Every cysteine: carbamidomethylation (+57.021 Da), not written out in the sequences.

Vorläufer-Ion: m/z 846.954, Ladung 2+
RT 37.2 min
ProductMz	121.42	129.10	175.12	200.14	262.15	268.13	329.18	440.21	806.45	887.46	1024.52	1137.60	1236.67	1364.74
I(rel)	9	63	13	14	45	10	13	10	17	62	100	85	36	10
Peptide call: AKEQVIHSLVYSYR (near certain, 99%)
Mods: none
Calculated monoisotopic mass: 1691.8995 Da
Bond coverage: 7 of 13
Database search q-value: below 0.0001
Protein match: 50S ribosomal protein L20 (rplT, A0ACD4B9R3)
Location: 35-48
Order taken from the database: A1-K2, S8-Y13
Interpreted peaks: 1024.52 = y8, 1137.60 = y9, 887.46 = y7, 1236.67 = y10, 806.45 = b7, 200.14 = b2, 175.12 = y1, 329.18 = b3, 1364.74 = y11, 440.21 = b4-NH3

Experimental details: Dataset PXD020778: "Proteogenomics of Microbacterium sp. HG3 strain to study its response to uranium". The origin of the sample is Microbacterium sp. Sample details: strain: HG3. Protein digestion was performed with trypsin. The spectra were recorded on Q Exactive HF.